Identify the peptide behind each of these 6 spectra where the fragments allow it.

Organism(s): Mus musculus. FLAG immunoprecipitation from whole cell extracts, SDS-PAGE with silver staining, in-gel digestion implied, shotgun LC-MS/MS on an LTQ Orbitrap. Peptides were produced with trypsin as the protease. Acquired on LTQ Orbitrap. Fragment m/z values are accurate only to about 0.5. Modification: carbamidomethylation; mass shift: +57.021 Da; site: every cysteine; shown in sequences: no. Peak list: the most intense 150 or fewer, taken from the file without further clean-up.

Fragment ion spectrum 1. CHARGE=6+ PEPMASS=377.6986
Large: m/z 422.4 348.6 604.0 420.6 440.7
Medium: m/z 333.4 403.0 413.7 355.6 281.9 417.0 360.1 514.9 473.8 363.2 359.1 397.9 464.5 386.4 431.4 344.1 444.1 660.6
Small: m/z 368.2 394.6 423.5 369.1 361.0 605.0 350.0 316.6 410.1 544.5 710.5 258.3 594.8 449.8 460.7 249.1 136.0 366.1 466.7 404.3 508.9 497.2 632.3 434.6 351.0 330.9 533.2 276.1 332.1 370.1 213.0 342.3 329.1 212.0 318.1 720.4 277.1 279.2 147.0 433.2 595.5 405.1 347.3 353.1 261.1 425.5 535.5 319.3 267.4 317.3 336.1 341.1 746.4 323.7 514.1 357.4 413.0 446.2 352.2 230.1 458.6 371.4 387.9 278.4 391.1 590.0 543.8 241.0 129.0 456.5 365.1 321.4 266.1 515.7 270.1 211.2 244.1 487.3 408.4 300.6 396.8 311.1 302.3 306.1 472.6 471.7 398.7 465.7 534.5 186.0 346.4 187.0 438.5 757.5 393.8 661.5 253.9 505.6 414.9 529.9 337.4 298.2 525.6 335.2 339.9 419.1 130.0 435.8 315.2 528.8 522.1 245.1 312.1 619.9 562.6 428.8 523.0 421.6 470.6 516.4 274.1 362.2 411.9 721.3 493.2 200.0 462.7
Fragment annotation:
y3 +KEK 404.3
y7++ 422.4
b10++ 604.0
b10+++ 403.0
b11++ +I 660.6
b11+++ 440.7
a2 249.1
Assignment: YLKEGEPDHHIVPNVEKEK
Conf.: very high, 99%
Close rivals: nothing close

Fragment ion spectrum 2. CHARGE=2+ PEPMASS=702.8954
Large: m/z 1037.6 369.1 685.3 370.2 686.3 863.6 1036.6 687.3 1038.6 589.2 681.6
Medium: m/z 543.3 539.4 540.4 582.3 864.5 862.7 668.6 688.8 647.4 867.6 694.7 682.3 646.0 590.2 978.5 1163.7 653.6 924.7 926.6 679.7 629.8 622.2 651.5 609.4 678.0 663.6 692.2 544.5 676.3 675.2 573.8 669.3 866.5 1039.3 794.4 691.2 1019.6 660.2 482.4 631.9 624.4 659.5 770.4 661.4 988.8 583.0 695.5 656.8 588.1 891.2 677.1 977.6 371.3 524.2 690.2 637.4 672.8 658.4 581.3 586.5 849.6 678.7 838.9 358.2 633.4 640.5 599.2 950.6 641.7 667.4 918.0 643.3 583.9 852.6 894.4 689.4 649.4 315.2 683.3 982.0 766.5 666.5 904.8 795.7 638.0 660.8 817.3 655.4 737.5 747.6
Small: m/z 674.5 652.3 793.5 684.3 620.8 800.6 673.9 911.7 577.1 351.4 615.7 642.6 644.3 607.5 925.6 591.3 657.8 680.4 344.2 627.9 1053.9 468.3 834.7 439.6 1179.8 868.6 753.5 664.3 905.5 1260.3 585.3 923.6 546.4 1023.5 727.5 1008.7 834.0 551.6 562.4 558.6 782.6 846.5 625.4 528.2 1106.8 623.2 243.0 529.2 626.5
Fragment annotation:
y3 +PPR 369.1
y4 +L 482.4
y5 +G 539.4
y9 977.6
b5 543.3
b8 +PLL 866.5
b9 +G 923.6
b10 +L 1036.6
b9-H2O 905.5
b10-NH3 1019.6
b5 isotope 544.5
Assignment: LEGQDPLLGLPPR
Conf.: very high, 99%
Close rivals: nothing close

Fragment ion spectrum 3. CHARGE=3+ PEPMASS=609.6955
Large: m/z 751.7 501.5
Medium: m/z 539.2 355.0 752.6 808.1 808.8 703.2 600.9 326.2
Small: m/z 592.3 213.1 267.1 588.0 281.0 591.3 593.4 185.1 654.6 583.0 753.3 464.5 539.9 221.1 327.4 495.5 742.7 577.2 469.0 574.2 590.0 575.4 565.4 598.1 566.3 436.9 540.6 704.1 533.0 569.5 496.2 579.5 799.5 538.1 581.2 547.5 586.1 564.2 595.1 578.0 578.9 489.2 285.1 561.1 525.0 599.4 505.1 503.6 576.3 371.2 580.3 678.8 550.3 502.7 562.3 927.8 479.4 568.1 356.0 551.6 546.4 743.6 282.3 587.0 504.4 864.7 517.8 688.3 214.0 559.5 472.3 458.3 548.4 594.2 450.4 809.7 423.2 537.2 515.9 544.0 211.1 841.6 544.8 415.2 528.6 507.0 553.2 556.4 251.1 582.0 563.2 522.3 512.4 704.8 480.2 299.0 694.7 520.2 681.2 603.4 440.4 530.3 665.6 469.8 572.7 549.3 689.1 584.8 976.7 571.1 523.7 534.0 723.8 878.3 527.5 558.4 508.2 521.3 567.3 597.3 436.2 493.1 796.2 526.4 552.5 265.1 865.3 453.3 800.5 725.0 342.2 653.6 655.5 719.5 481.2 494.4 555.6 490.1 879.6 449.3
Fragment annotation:
y13++ 703.2
y14++ +P 751.7
y14+++ 501.5
y15++ +L 808.1
y15+++ 539.2
b2 +VL 213.1
b3 +L 326.2
Assignment: VLLPPPPADKPAEKQVK
Conf.: high, 90%
Close rivals: nothing close

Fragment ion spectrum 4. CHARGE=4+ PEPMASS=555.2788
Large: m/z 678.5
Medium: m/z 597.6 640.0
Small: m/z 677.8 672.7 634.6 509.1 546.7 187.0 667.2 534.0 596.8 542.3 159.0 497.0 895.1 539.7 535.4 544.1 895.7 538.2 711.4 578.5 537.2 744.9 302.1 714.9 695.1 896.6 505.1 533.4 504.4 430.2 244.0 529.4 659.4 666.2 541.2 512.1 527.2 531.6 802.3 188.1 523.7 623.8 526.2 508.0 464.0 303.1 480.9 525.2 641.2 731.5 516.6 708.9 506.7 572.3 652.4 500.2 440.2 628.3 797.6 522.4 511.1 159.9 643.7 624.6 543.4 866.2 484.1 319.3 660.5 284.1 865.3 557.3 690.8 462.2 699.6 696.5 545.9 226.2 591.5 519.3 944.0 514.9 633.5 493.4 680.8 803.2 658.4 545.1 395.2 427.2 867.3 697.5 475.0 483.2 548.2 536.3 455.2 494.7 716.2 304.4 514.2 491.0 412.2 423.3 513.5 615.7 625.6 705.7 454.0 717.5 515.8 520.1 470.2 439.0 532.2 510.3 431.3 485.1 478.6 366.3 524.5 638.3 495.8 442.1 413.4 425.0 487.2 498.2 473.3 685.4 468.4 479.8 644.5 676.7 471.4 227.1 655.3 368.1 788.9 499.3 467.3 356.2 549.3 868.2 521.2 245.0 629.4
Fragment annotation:
y19+++ 640.0
b13-H2O++ 634.6
b14-H2O++ 677.8
Assignment: SVDQGEDVAAGKQSSAKQEGVK
Conf.: low, 60%
Close rivals: another sequence or form (low, 40%)

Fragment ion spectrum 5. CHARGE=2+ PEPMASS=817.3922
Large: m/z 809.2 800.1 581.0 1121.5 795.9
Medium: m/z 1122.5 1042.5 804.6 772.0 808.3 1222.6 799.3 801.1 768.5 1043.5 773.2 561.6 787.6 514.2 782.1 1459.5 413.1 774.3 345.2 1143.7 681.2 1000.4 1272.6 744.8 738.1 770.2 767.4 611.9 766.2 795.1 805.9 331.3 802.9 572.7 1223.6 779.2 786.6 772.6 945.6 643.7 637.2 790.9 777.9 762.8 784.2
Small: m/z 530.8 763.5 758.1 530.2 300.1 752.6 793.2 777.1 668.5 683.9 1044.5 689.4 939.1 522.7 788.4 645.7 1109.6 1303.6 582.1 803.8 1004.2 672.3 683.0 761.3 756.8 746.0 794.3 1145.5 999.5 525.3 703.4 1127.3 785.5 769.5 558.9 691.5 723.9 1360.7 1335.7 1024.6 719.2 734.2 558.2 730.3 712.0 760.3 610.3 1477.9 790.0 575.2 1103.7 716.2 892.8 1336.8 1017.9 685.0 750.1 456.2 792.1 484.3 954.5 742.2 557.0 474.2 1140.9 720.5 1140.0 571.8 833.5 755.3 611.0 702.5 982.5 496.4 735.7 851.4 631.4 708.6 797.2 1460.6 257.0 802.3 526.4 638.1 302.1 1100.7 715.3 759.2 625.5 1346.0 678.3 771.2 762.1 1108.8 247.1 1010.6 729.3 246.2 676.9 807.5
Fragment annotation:
y2 +RR 331.3
y4 +TE 561.6
y6 +GA 689.4
y10++ 581.0
y12 +AE 1360.7
b3 +CLA 345.2
b4 +E 474.2
b7 +TPL 785.5
b12 1303.6
b13 +R 1459.5
y9-NH3 1042.5
b4-H2O 456.2
a2 246.2
prec-H2O++ 808.3
y9-NH3 isotope 1043.5
b13 isotope 1460.6
Assignment: CLAETPLCGATERR
Conf.: very high, 99%
Close rivals: nothing close

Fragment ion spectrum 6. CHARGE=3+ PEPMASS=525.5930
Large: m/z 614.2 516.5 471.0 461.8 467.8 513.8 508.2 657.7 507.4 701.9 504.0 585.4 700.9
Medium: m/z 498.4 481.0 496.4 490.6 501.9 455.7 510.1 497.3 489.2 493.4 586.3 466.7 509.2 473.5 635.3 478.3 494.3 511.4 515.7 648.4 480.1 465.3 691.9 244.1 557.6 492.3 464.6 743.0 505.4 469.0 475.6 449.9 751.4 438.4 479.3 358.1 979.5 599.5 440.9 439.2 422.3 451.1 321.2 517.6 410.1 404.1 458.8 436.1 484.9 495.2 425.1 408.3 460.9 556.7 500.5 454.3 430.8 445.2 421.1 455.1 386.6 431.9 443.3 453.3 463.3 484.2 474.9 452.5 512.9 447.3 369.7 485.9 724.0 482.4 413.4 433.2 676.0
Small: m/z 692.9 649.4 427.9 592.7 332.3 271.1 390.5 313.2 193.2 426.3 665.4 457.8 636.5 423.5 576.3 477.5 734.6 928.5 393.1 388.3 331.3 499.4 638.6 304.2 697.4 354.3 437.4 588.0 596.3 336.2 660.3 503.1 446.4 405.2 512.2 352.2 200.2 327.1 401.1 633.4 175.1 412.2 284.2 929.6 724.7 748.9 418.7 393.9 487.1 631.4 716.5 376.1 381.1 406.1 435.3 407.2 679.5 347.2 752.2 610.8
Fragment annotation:
y8++ 471.0
y11++ +GGD 585.4
y12++ +G 614.2
b6 463.3
b8 +GD 635.3
b12++ 516.5
b3-H2O 244.1
b12-H2O++ 507.4
y14+++ or b15+++ 467.8
y13++ or y5 657.7
b15-H2O++ or y14-H2O++ 691.9
y14++ or b15++ 700.9
Assignment: SSSSGGGDPEGLRGRR
Conf.: very high, 98%
Close rivals: nothing close